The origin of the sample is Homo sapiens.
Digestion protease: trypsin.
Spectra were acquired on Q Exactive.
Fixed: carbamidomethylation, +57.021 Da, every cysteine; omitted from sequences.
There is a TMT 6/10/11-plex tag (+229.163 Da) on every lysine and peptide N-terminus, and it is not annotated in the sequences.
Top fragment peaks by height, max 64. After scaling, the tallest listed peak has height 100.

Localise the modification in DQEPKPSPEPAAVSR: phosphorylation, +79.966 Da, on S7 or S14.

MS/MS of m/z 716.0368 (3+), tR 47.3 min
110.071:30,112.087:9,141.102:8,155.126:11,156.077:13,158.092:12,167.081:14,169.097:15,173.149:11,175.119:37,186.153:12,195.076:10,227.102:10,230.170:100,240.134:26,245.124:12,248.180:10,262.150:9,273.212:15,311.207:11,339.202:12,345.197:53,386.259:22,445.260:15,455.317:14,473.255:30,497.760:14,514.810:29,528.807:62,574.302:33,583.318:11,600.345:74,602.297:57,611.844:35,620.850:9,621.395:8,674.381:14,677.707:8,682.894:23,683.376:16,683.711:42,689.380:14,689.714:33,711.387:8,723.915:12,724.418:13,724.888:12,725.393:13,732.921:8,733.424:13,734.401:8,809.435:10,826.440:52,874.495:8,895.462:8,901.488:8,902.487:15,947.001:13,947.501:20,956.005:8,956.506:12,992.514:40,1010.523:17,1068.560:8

With the modification at S7, the peptide reads DQEPKPS[+79.9663]PEPAAVSR. Ion(s) y(2) at 262.150, y(6) at 600.345 and y(8) at 826.440: match for S7, no match for S14.

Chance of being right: 0.99
Fragment ions: 230.17 is whole tag, 600.35 is y(6), 528.81 is b(5)++, 602.30 is b(3), 345.20 is b(1), 826.44 is y(8), 992.51 is y(10)-H3PO4, 175.12 is y(1), 611.84 is b(7)-H3PO4++, 574.30 is a(3), 473.26 is b(2), 240.13 is int PAA, 683.38 is parent-H3PO4+++, 169.10 is int PA, 445.26 is a(2), 455.32 is int PK, 724.42 is y(12)-H3PO4++ iso1, 725.39 is b(9)-H3PO4++ iso1, 724.89 is b(9)-H3PO4++, 339.20 is int PAAV, 245.12 is y(2)-NH3, 723.92 is y(12)-H3PO4++, 158.09 is y(1)-NH3, 583.32 is y(6)-NH3, 227.10 is int EP, 112.09 is R-NH3 immonium, 262.15 is y(2), 141.10 is int PA-CO, 895.46 is y(9)-H3PO4